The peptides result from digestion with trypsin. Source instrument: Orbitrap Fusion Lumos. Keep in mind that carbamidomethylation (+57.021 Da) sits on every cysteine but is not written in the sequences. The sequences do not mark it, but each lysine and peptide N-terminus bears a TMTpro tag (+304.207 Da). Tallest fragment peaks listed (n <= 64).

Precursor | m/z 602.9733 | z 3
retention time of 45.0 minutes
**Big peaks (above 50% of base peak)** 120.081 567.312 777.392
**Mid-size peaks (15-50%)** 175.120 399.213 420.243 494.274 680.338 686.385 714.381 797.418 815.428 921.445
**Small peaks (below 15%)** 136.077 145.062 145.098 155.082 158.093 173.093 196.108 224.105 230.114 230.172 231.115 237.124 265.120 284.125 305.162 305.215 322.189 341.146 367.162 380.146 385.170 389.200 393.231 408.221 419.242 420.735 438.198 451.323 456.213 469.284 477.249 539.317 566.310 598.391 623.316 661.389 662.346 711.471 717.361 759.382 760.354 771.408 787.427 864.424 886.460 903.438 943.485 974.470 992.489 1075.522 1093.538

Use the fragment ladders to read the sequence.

Given a precursor m/z of 602.9733 and a charge of 3+, the neutral mass equals 1805.898 Da.

y series, C-terminal residue first, counted from water plus a proton (19.018):
y1 175.120: +156.102 = R
y2 322.189: +147.069 = F
y4 494.274: +172.085 = a gap consistent with A + T
y5 623.316: +129.042 = E
y6 680.338: +57.022 = G
y7 777.392: +97.054 = P
y8 864.424: +87.032 = S
y9 921.445: +57.021 = G
y10 992.489: +71.044 = A
y11 1093.538: +101.049 = T
Delta (MH+ - last y): 713.37 = residues not identified by this step

Reading the b ions from the N-terminus, with a proton (1.007) as the start:
b1 420.243: +419.236 = D with the terminal +304.21
b2 567.312: +147.069 = F
b3 714.381: +147.069 = F
b4 815.428: +101.047 = T
b5 886.460: +71.032 = A
b6 943.485: +57.025 = G

The steps fix DFFTAGSPGE{172.085}FR, where a mass stands for residues that they leave open.

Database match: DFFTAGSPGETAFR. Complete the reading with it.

Gap 172.085 -> TA (172.085)
Calculated mass 1805.891 Da; observed 1805.898 Da.

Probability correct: 99%
Fragment assignments: [(120.08, "immonium F"), (567.31, "b2"), (777.39, "y7"), (680.34, "y6"), (714.38, "b3"), (420.24, "b1"), (797.42, "b4-H2O"), (921.45, "y9"), (494.27, "y4"), (686.39, "a3"), (815.43, "b4"), (175.12, "y1"), (539.32, "a2"), (389.20, "y7^2"), (284.13, "internal PGE"), (623.32, "y5"), (155.08, "internal PG"), (992.49, "y10"), (173.09, "internal TA"), (864.42, "y8"), (305.16, "y2-NH3"), (145.10, "internal TA-CO"), (903.44, "y9-H2O"), (943.49, "b6"), (305.22, "tag ion"), (974.47, "y10-H2O"), (886.46, "b5"), (158.09, "y1-NH3"), (456.21, "internal PGETA"), (145.06, "internal GS"), (230.11, "internal TAG"), (1093.54, "y11"), (322.19, "y2"), (759.38, "y7-H2O"), (385.17, "internal PGET"), (477.25, "y4-NH3"), (1075.52, "y11-H2O")]